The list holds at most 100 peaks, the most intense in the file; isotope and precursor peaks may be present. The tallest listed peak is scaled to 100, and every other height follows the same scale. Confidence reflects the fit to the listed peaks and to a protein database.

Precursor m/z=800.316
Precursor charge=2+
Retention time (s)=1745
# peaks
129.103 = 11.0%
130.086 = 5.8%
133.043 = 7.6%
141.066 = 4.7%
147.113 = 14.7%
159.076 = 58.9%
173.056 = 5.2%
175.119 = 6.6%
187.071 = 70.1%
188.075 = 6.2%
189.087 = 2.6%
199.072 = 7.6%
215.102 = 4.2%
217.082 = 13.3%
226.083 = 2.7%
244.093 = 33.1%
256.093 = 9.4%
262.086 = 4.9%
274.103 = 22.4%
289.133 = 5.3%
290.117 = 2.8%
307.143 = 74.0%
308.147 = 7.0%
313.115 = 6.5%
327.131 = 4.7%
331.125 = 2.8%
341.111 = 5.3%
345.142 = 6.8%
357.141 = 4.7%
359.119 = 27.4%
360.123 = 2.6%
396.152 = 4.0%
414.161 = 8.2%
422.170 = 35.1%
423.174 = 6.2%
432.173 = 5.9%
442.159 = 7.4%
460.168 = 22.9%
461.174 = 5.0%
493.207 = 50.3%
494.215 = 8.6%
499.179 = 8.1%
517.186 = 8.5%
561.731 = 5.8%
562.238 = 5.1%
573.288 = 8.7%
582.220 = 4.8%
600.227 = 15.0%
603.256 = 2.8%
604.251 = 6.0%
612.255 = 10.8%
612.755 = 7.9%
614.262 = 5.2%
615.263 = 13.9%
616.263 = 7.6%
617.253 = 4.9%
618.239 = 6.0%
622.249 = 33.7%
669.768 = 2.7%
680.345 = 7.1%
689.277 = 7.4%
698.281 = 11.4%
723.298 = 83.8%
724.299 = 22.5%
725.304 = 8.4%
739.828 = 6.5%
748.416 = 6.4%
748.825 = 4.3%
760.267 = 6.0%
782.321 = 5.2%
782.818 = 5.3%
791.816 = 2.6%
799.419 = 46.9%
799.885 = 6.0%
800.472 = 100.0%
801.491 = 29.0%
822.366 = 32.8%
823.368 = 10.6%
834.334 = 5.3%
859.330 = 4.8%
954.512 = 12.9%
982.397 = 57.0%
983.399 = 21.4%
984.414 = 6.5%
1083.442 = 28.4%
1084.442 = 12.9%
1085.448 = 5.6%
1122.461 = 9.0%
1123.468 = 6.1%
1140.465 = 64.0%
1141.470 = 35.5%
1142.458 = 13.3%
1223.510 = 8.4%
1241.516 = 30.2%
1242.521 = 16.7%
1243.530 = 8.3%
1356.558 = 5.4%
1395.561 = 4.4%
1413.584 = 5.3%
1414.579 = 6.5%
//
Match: DAGDTGTC[+57.0215]VTEADC[+57.0215]K
Confidence: high, 99%
Modifications: carbamidomethylation on C8 and carbamidomethylation on C14; Monoisotopic mass: 1598.6189 Da; Explained intensity: 75%; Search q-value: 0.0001; Source protein: VSP (GL50803_00137612, A0A644EXU2); Residues: 253-267; Taxon: Giardia intestinalis; Precursor neutral mass: 1598.617 Da
What each peak is: 723.298 (y6+), 307.143 (y2+), 187.071 (b2+), 1140.465 (y10+), 159.076 (a2+), 982.397 (y8+), 493.207 (y4+), 1141.470 (y10+ isotope), 422.170 (y3+), 622.249 (y5+), 244.093 (b3+), 822.366 (y7+), 1241.516 (y11+), 1083.442 (y9+), 359.119 (b4+), 460.168 (b5+), 724.299 (y6+ isotope), 274.103 (GDT internal), 983.399 (y8+ isotope), 1242.521 (y11+ isotope), 600.227 (b7-H2O+), 147.113 (y1+), 217.082 (DT internal), 1084.442 (y9+ isotope), 698.281 (y13-H2O++), 129.103 (y1-H2O+), 612.255 (y11-H2O++), 823.368 (y7+ isotope), 256.093 (GDT-H2O internal), 1122.461 (y10-H2O+), 494.215 (y4+ isotope), 517.186 (b6+), 725.304 (y6+ 2nd isotope), 1223.510 (y11-H2O+), 1243.530 (y11+ 2nd isotope), 499.179 (b6-H2O+), 612.755 (y11-H2O++ isotope), 133.043 (Imm-C(cam)), 199.072 (DT-H2O internal), 442.159 (b5-H2O+), 308.147 (y2+ isotope), 345.142 (AGDT internal), 188.075 (b2+ isotope), 423.174 (y3+ isotope), 1123.468 (y10-H2O+ isotope), 618.239 (b7+), 432.173 (a5+), 561.731 (y10-H2O++), 130.086 (y1-NH3+), 1085.448 (y9+ 2nd isotope), 289.133 (y2-H2O+), 341.111 (b4-H2O+), 173.056 (GD internal), 562.238 (y10-H2O++ isotope), 461.174 (b5+ isotope), 262.086 (TC[+57.0215] internal), 859.330 (b9-H2O+), 1395.561 (y13-H2O+), 331.125 (a4+), 290.117 (y2-NH3+), 669.768 (y12-H2O++), 226.083 (b3-H2O+), 189.087 (DT-CO internal), 360.123 (b4+ isotope)

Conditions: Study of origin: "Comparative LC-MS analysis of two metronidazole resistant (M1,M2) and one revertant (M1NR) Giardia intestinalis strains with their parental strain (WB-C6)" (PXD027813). Material from Giardia lamblia ATCC 50803 was analysed. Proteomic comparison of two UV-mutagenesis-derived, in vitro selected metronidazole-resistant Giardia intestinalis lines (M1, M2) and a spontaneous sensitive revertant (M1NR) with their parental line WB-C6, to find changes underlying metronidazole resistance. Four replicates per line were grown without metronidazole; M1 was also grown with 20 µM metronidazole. Experimental condition: material: trophozoite cells; medium: TYI-S-33; strain: WB-C6; genotype: parental, metronidazole sensitive. Protease for the digest: trypsin. Acquisition: HCD on Q Exactive Plus.